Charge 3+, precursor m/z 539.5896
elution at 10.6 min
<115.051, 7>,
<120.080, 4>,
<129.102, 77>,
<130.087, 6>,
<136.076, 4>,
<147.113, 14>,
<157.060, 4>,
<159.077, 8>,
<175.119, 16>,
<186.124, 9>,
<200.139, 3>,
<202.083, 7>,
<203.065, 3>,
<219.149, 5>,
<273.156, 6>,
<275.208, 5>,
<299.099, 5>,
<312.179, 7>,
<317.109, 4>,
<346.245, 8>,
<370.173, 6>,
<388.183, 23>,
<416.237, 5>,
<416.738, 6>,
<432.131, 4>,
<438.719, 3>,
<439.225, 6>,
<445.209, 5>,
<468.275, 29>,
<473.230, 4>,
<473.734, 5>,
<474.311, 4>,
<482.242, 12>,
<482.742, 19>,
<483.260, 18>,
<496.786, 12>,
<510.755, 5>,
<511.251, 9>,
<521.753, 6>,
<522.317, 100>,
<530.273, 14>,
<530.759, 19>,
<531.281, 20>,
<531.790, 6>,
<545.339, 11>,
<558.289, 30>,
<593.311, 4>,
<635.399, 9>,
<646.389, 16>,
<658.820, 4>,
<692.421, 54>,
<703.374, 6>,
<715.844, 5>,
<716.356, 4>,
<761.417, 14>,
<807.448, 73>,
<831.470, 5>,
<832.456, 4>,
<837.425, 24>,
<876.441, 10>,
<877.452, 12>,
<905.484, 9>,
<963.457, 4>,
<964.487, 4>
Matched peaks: 147.113 [y1 +K], 593.311 [y10++], 658.820 [y11++ +M], 715.844 [y12++ +N], 129.102 [y1-H2O], 130.087 [y1-NH3], 159.077 [a2]
Interpretation: DANMMQGKTHENIK 90%
Modifications: none | Chemical formula: C65H109N21O23S2 | Calculated monoisotopic mass: 1615.7447 Da | Backbone bonds with an ion: 4 of 13 | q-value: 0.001 | Protein's organism: Cellulophaga lytica | Observed mass: 1615.747 Da
Apparently also in the isolation window: SGKDGLPIHR [z=2] - 175.119 [y1], 273.156 [b3], 312.179 [y2], 388.183 [b4], 522.317 [y4], 558.289 [b6], 635.399 [y5], 692.421 [y6], 807.448 [y7], 905.484 [b9]

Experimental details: The study's record names Cellulophaga lytica and Pseudosulfitobacter pseudonitzschiae. The sample: material: cells from agar colonies; medium: RMAR agar (1.2% agar). The proteins had been digested by trypsin. Acquired on Orbitrap Exploris 480 with HCD.